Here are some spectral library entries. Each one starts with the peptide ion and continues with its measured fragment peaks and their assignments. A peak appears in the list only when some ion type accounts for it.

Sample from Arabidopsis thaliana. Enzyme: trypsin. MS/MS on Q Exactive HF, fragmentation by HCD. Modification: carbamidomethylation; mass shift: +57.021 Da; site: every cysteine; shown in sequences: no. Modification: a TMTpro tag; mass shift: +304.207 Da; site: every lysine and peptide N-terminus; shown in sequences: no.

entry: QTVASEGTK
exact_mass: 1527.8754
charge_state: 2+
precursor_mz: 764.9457
masses: [305.214,405.279,433.273,451.321,506.324,516.313,534.321,552.367,605.394,609.389,615.380,633.389,704.426,738.435,755.941,791.458,825.463,896.504,902.503,920.500,977.534,1096.623]
heights: [38,41,100,49,12,9,80,28,23,77,15,92,73,25,17,34,56,66,10,43,13,37]
ann: ["intact tag","a1+","b1+","y1+","a2+","b2-H2O+","b2+","y2+","a3+","y3+","b3-H2O+","b3+","b4+","y4+","p-H2O++","b5+","y5+","y6+","b6-H2O+","b6+","b7+","y8+"]
Confidence: very high

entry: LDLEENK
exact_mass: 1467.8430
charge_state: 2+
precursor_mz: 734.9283
masses: [102.055,305.214,390.303,418.298,451.320,533.326,565.362,646.409,694.406,775.451,823.447,904.491,936.531,1051.559]
heights: [32,100,35,69,100,90,39,28,31,41,23,25,29,23]
ann: ["imm E","intact tag","a1+","b1+","y1+","b2+","y2+","b3+","y3+","b4+","y4+","b5+","y5+","y6+"]
Confidence: high